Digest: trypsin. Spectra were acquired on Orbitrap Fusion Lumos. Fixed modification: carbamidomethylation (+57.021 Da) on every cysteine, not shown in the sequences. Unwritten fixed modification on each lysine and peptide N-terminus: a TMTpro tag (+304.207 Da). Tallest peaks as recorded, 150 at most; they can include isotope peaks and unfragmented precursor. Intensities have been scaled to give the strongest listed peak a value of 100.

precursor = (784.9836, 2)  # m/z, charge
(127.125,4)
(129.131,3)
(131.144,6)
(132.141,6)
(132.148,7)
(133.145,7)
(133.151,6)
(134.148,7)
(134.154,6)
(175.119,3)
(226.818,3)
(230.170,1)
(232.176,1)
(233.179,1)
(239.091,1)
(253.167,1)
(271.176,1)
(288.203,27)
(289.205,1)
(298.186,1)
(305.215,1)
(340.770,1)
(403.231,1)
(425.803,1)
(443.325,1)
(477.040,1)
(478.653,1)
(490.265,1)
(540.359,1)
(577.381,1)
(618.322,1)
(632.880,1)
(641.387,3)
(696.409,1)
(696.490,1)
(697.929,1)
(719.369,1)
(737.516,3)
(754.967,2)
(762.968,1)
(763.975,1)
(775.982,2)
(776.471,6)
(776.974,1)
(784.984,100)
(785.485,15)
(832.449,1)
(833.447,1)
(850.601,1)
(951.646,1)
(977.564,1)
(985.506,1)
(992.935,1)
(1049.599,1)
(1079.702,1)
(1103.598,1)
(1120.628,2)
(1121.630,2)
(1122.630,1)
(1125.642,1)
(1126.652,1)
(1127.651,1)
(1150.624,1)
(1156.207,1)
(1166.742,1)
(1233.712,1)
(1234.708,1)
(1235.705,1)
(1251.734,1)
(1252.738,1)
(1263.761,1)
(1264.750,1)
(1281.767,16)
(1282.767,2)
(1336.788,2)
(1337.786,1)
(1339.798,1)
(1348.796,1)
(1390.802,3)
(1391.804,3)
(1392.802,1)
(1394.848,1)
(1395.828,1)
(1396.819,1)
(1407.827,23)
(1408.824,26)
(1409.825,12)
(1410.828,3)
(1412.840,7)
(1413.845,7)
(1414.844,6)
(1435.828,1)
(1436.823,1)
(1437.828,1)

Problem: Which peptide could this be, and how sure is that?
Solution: KLTQSDIR 0.99

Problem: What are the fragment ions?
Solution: precursor++ = 784.984, y2 = 288.203, b6 = 1281.767, precursor++ M+1 = 785.485, reporter = 132.148, reporter = 133.145, reporter = 134.148, reporter = 131.144, precursor-NH3++ = 776.471, reporter = 132.141, reporter = 133.151, reporter = 134.154, reporter = 127.125, y1 = 175.119, reporter = 129.131, b6++ = 641.387, b1 = 737.516, b6 M+1 = 1282.767, precursor-H2O++ = 775.982, y7 = 832.449, b2 = 850.601, precursor-NH3++ M+1 = 776.974, b7++ = 697.929, b6-NH3 = 1264.750, y2 M+1 = 289.205, b7 = 1394.848, y6 = 719.369, b4 = 1079.702, b4++ = 540.359, b3 = 951.646, y2-NH3 = 271.176, cleaved tag = 305.215, b6-NH3++ = 632.880, b5 = 1166.742, b6-H2O = 1263.761, y5 = 618.322, y3 = 403.231, y7 M+1 = 833.447, y4 = 490.265

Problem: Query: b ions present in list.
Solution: b1, b2, b3, b4, b5, b6 and b7.

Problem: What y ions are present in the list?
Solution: y1, y2, y3, y4, y5, y6 and y7.

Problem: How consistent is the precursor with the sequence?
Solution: Calculated m/z: 784.9844; error: -1.0 ppm.